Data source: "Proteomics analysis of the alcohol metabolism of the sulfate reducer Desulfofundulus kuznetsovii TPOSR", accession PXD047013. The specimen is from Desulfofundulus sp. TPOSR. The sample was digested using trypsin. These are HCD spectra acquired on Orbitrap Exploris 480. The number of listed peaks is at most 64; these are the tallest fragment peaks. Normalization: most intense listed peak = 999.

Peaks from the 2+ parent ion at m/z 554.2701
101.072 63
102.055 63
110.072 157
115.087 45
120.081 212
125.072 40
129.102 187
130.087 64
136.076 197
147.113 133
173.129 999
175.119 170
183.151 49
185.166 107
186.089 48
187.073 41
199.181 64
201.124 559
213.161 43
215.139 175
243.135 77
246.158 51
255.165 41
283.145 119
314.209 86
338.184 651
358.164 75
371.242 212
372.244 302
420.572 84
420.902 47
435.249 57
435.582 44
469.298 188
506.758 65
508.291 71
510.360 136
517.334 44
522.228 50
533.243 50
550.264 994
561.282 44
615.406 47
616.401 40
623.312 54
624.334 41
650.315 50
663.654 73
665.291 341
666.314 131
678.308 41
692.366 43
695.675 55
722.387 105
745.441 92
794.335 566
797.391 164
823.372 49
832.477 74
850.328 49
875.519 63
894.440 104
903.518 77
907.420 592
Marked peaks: 175.119 = y1, 338.184 = y2, 550.264 = y4, 665.291 = y5, 794.335 = y6, 907.420 = y7, 201.124 = b2, 314.209 = b3, 533.243 = y4-17, 173.129 = a2, 215.139 = internal LE-28, 243.135 = internal LE, 358.164 = internal LED, 102.055 = imm E, 136.076 = imm Y
Top hit: SLLEDPDYR [confident]
Mass error: +1.1 ppm | Matched intensity: 57% | Precursor neutral mass: 1106.526 Da | Residues the ladder does not order: S1-L2, P6-D7